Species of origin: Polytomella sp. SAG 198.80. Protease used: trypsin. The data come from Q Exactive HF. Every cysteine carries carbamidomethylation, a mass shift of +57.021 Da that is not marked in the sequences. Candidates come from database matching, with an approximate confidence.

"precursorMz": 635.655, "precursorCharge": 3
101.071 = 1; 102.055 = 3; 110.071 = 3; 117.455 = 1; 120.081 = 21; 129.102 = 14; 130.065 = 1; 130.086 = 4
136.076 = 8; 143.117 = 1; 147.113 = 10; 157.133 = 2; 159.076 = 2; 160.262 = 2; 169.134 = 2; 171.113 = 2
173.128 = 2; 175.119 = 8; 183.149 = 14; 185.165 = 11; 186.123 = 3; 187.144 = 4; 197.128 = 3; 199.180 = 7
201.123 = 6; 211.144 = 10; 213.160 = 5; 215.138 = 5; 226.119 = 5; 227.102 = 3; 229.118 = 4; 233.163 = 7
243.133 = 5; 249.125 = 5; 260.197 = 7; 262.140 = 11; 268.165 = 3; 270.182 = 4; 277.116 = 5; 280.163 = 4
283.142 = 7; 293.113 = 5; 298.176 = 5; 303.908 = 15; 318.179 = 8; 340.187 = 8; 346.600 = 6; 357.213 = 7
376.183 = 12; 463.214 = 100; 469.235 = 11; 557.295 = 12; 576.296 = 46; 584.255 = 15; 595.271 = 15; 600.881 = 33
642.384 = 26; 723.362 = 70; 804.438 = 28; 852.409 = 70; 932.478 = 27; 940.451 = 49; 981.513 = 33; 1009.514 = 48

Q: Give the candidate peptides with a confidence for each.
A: {"VIGSPLEEDLEFISNDK": "confident, 99%"}

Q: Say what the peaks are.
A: 147.113 y1; 262.140 y2; 376.183 y3; 463.214 y4; 576.296 y5; 723.362 y6; 852.409 y7; 213.160 b2; 270.182 b3; 357.213 b4; 129.102 y1-H2O; 130.086 y1-NH3; 185.165 a2; 143.117 internal-IG-CO; 171.113 internal-IG; 173.128 internal-IS-CO; 183.149 internal-PL-CO; 201.123 internal-IS; 211.144 internal-PL; 215.138 internal-LE-CO; 229.118 internal-DL; 243.133 internal-LE; 249.125 internal-EF-CO; 277.116 internal-EF; 298.176 internal-SPL; 340.187 internal-PLE; 584.255 internal-PLEED; 102.055 imm. E; 120.081 imm. F

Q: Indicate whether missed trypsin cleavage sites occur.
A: Missed cleavages: none.